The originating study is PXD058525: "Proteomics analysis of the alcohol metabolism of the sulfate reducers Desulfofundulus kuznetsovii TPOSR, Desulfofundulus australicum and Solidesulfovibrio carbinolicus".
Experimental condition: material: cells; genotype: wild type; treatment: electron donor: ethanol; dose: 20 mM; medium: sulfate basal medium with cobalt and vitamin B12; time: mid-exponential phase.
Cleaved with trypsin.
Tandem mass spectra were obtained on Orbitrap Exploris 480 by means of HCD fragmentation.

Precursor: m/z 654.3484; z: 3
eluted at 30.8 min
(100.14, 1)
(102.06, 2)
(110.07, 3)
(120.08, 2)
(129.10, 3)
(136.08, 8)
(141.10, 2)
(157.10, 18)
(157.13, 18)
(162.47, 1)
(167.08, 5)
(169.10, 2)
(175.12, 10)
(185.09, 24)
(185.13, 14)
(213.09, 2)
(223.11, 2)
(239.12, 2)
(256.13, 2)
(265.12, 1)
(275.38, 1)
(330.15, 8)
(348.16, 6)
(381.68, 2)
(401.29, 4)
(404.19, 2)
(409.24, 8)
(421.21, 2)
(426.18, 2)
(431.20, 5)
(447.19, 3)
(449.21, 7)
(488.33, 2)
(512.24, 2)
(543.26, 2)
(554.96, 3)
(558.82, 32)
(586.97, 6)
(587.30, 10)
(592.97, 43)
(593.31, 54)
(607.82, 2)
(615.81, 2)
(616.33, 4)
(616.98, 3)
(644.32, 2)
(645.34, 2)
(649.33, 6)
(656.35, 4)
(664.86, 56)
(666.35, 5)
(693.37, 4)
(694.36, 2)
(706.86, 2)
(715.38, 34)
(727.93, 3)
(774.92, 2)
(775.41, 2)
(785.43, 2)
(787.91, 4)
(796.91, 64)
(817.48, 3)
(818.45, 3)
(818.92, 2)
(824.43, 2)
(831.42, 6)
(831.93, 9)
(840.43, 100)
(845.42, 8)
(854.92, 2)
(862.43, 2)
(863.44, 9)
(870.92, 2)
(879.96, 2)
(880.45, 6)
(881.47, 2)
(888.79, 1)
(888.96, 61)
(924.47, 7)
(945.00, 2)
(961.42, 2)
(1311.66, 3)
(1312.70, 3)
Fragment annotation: y1 +R 175.12; y3 +IL 401.29; y6 +RME 817.48; y6++ 409.24; y9++ +ALD 558.82; y10++ +D 616.33; y11++ +P 664.86; y12++ +T 715.38; y13++ +Y 796.91; y14++ +S 840.43; y15++ +P 888.96; y15+++ 592.97; y16++ +A 924.47; b2 +IA 185.13; y10-NH3++ 607.82; y11-NH3++ 656.35; y12-NH3++ 706.86; y13-H2O++ 787.91; y14-H2O++ 831.42; y15-H2O++ 879.96; y15-NH3++ 880.45; a2 157.13; int(AP-CO) 141.10; int(PS-CO) 157.10; int(PS-H2O) 167.08; int(AP) 169.10; int(PS) 185.09; int(PD) 213.09; int(APS) 256.13; int(YT) 265.12; int(PSY-H2O) 330.15; int(PSY) 348.16; int(PSYT) 449.21; int(PDALD) 512.24; immonium E 102.06; immonium Y 136.08; y15+++ isotope 593.31; y14-H2O++ isotope 831.93
Candidates:
1. IAPSYTPDALDRMEILR: firm
Formula: C86H141N23O27S; Error: +7.4 ppm; Cleavages seen: 11 of 16; From protein: ATP-grasp family protein (C3Y92_08250, A0A4V0YQR5); Residues: 64-80; Order not fixed by the main ion series: A9-D11, R12-E14